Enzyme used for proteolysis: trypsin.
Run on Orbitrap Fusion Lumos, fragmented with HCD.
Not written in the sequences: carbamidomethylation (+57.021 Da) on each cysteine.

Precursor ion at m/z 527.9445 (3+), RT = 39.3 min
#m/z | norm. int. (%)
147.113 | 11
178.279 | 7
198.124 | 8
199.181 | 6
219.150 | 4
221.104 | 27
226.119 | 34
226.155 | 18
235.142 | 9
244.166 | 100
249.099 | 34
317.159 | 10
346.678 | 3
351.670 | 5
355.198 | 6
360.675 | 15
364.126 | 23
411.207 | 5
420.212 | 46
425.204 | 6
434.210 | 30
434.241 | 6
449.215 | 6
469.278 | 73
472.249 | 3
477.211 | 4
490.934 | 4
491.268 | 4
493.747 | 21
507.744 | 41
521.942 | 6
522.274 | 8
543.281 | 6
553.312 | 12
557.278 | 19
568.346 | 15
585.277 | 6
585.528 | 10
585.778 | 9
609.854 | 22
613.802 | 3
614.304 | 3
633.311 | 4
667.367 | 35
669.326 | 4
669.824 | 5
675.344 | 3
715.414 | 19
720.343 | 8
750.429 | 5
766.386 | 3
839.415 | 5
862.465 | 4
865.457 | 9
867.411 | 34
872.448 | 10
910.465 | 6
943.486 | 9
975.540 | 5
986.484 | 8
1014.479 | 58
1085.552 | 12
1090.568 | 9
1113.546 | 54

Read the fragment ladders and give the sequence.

With a charge of 3+, the precursor at m/z 527.9445 amounts to 1580.812 Da as a neutral molecule.

y ladder as read from the C-terminus, with water plus a proton (19.018) as the base:
y1 147.113: +128.095 = K
y2 244.166: +97.053 = P
y4 469.278: +225.112 = a mass that would fit P + Q
y5 568.346: +99.068 = V
y6 715.414: +147.068 = F
End of the y ladder to MH+: 866.40 = an open gap

From the N-terminus, the b series, with one proton (1.007) as its origin:
b2 249.099: +248.092 = a mass that would fit M(+15.99) + T
b3 364.126: +115.027 = D
b4 477.211: +113.085 = L/I
b5 633.311: +156.100 = R
b6 720.343: +87.032 = S
b7 867.411: +147.068 = F
b8 1014.479: +147.068 = F
b9 1113.546: +99.067 = V

Combined: [gap 248.092]DLRSFFV[gap 225.112]PK. These steps give only the mass of each gap. L stands for leucine or isoleucine, which have the same mass.

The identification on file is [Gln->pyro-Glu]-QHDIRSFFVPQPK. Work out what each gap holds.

248.092 = [Gln->pyro-Glu]-QH (calculated 248.091)
225.112 = PQ (calculated 225.111)
Whole peptide: calculated 1580.810 Da, measured 1580.812.

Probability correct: 0.99
Peak assignments: 244.166: y2, 469.278: y4, 1014.479: b8, 1113.546: b9, 507.744: b8²⁺, 667.367: y11²⁺, 867.411: b7, 226.119: internal PQ, 249.099: b2, 434.210: b7²⁺, 221.104: a2, 364.126: b3, 609.854: y10²⁺, 715.414: y6, 557.278: b9²⁺, 226.155: y2-H2O, 568.346: y5, 360.675: b6²⁺, 1085.552: a9, 553.312: y9²⁺, 147.113: y1, 317.159: b5²⁺, 235.142: y4²⁺, 522.274: parent-NH3³⁺, 720.343: b6, 986.484: a8, 198.124: internal PQ-CO, 521.942: parent-H2O³⁺, 425.204: b7-H2O²⁺, 355.198: y3-NH3, 449.215: a4, 839.415: a7, 351.670: b6-H2O²⁺, 491.268: internal FFVP, 477.211: b4, 490.934: y12³⁺, 633.311: b5, 472.249: internal DIRS